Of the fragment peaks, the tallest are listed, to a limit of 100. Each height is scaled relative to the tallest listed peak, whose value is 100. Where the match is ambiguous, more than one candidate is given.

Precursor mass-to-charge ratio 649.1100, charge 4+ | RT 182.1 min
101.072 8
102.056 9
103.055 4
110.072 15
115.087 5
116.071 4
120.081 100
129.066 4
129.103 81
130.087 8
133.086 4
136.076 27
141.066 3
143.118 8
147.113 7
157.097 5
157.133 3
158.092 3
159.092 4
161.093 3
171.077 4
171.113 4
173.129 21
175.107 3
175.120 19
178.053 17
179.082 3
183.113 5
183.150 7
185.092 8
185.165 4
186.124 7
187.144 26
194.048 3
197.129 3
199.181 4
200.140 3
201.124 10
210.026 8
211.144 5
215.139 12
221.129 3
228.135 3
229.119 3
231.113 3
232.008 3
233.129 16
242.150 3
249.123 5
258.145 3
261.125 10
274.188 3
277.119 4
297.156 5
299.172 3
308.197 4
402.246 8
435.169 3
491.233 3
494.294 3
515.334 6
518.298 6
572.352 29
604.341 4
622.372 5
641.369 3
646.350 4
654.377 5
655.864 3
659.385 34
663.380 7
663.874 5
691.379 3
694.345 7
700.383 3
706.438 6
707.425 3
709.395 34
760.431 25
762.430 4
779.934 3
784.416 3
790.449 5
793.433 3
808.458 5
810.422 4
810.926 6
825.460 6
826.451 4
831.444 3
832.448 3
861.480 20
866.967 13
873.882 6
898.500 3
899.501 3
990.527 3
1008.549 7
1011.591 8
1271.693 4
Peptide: EGKPPISVKFEIPYFTTSGIQVR (confidence 90%)
Modifications: none | Formula: C121H189N29O34 | Bond coverage: 13 of 22 | From protein: AP-1 complex subunit mu-1 (AP1M1, Q9BXS5) | Location: 371-393 | Observed mass: 2592.411 Da | Stretches of unproven order: E1-S7, K9-E11, P13-Y14
Ion assignments: Imm-Q = 101.072; a1 = 102.056; Imm-F = 120.081; Imm-Y = 136.076; int. GI-CO = 143.118; y1-NH3 = 158.092; int. GI = 171.113; int. IS-CO = 173.129; y1 = 175.120; int. IS-H2O = 183.113; int. PI-CO = 183.150; int. GK = 186.124; int. QV-CO = 200.140; int. IS = 201.124; int. PI = 211.144; int. FT-CO = 221.129; int. QV = 228.135; int. FT-H2O = 231.113; int. PY-CO = 233.129; int. IQ = 242.150; int. FT = 249.123; int. SGI = 258.145; int. PY = 261.125; y2 = 274.188; int. FE = 277.119; b3-H2O = 297.156; int. GIQ = 299.172; int. PPI = 308.197; y3 = 402.246; int. PPISV = 494.294; y4 = 515.334; int. KFEI = 518.298; y5 = 572.352; b6-H2O = 604.341; y6-H2O = 641.369; b12-H2O++ = 654.377; y6 = 659.385; b12++ = 663.380; y12++ = 691.379; b7 = 709.395; y7 = 760.431; b8-H2O = 790.449; b14++ = 793.433; b8 = 808.458; y8 = 861.480; b15++ = 866.967; y9 = 1008.549

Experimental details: The sample analysed here came from Homo sapiens. Sample details: material: peripheral blood mononuclear cells; treatment: inflammatory stimulation; extract: cytoplasmic protein fraction; method: Q Exactive, shotgun LC-MS/MS. Peptides were produced with trypsin as the protease. Tandem mass spectra were obtained by HCD.